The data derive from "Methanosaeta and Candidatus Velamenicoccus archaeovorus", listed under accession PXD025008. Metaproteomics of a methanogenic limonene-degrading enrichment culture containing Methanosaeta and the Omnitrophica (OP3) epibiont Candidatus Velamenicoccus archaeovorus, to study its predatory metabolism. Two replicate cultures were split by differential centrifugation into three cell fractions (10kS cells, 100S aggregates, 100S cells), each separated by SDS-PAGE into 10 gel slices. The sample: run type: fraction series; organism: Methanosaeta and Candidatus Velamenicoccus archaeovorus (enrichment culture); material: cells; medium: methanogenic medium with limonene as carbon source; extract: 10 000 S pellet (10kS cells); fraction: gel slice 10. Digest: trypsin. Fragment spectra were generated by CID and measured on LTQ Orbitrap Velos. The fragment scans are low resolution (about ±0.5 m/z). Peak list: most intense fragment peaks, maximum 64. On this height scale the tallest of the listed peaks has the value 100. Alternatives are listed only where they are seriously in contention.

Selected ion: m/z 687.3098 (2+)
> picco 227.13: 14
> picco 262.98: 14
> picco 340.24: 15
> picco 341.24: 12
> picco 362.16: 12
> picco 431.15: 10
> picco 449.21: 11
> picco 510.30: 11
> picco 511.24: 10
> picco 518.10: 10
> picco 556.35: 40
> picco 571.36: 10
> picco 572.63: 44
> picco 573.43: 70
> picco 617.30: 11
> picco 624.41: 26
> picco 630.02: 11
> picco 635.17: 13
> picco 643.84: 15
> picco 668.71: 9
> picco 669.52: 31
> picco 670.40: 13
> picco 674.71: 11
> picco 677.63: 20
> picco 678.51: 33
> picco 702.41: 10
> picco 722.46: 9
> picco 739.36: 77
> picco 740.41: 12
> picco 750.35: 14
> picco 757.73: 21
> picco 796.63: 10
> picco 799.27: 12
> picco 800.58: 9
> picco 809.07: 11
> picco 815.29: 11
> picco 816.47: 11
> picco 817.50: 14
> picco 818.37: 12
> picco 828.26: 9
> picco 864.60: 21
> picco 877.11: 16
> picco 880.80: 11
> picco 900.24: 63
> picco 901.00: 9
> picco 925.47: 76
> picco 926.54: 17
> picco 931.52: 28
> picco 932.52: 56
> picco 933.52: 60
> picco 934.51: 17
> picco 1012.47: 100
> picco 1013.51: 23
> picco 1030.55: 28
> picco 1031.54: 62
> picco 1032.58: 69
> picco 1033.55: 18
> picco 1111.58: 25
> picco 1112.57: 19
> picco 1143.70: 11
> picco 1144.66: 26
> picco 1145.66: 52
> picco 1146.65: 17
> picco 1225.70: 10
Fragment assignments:
ion	m/z
y4	510.30
y5 +N	624.41
y6 +D	739.36
y7 +W	925.47
y8 +S	1012.47
y9 +V	1111.58
y9^2	556.35
b3 +FDV	362.16
b4 +S	449.21
b6 +WD	750.35
b4-H2O	431.15
b5-H2O	617.30
b8-H2O	933.52
prec-H2O^2	678.51
y6 M+1	740.41
y7 M+1	926.54
b8-H2O M+1	934.51
y8 M+1	1013.51
y9 M+1	1112.57
Best hit: FDVSWDNSFTR
How sure: 99%
Chemical formula: C62H84N16O20
Calculated monoisotopic mass: 1372.6048 Da
Error: +0.2 ppm
Explained intensity: 38%
Backbone bonds with an ion: 6 of 10
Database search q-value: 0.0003
Precursor neutral mass: 1372.605 Da
Order not shown by the fragments: F1-D2, S8-R11